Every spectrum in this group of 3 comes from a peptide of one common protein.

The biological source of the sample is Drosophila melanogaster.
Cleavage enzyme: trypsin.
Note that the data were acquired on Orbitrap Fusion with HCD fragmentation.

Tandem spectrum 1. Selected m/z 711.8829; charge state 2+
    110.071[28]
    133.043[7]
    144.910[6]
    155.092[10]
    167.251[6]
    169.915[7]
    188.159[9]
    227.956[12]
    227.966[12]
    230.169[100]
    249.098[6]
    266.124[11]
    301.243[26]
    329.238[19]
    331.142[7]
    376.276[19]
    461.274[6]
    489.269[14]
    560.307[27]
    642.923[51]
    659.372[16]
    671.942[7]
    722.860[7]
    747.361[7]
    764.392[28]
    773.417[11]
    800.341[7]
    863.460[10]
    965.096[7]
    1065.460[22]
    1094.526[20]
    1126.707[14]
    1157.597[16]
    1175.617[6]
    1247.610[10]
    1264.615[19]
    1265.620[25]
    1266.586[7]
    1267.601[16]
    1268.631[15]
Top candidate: (+229.16)-VC(+57.02)AVNC(+57.02)NK(+229.16)
Est. probability: 0.99
Other candidates: -
Fragment assignments: 133.04 Imm-C(cam), 230.17 intact tag, 301.24 a1, 329.24 b1, 331.14 internal C(+57.02)AV, 376.28 y1, 461.27 a2, 489.27 b2, 560.31 b3, 659.37 b4, 747.36 y4-NH3, 764.39 y4, 773.42 b5, 863.46 y5, 1094.53 y7

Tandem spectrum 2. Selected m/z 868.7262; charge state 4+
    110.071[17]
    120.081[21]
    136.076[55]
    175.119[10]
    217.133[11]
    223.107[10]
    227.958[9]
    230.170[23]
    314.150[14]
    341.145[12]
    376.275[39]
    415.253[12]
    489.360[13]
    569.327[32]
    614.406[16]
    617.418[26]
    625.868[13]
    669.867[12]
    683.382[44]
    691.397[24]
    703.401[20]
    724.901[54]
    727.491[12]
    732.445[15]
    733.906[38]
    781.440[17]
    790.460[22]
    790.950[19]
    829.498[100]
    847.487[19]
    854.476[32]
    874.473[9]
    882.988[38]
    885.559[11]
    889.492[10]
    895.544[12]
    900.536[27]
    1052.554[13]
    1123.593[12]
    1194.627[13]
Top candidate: (+229.16)-TLVAIGTHDLDTLQGPFSYEALAPDQIK(+229.16)
Est. probability: 0.99
Other candidates: -
Fragment assignments: 110.07 Imm-H, 120.08 Imm-F, 136.08 Imm-Y, 230.17 intact tag, 341.15 internal PDQ, 376.28 y1, 415.25 y5++, 489.36 y2, 569.33 b9++, 614.41 b4, 617.42 y3, 625.87 b10++, 683.38 b11++, 724.90 b12-H2O++, 727.49 b5, 732.45 y4, 733.91 b12++, 781.44 b13-H2O++, 829.50 y5, 854.48 b14++, 874.47 b15-NH3++, 882.99 b15++, 885.56 b7, 900.54 y6, 1194.63 b20++

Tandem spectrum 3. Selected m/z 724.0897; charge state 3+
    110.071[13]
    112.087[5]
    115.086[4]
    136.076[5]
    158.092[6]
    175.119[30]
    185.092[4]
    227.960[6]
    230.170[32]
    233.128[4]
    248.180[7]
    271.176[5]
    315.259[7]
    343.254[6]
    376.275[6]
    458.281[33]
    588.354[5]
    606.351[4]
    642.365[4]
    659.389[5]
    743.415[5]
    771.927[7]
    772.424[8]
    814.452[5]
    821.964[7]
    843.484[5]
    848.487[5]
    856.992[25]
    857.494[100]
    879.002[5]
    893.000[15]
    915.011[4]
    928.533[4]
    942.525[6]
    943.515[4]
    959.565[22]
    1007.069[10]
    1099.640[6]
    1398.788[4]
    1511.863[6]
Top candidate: (+229.16)-IDPSTAQIRPYAVAAVLR
Est. probability: 0.99
Other candidates: -
Fragment assignments: 112.09 Imm-R-NH3, 136.08 Imm-Y, 158.09 y1-NH3, 175.12 y1, 185.09 internal PS, 230.17 intact tag, 271.18 y2-NH3, 315.26 a1, 343.25 b1, 458.28 b2, 606.35 b9++, 642.37 b4, 743.42 b5, 771.93 b12++, 772.42 b12++ isotope, 814.45 b6, 848.49 y16-NH3++, 959.57 y9, 1511.86 y14-NH3

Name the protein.
Phenylalanine--tRNA ligase beta subunit (beta-PheRS, Q9VCA5).

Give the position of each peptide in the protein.
IDPSTAQIRPYAVAAVLR (110-127), TLVAIGTHDLDTLQGPFSYEALAPDQIK (155-182), VCAVNCNK (495-502).

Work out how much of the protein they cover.
The peptides include 54 of the 589 residues of the protein (9%).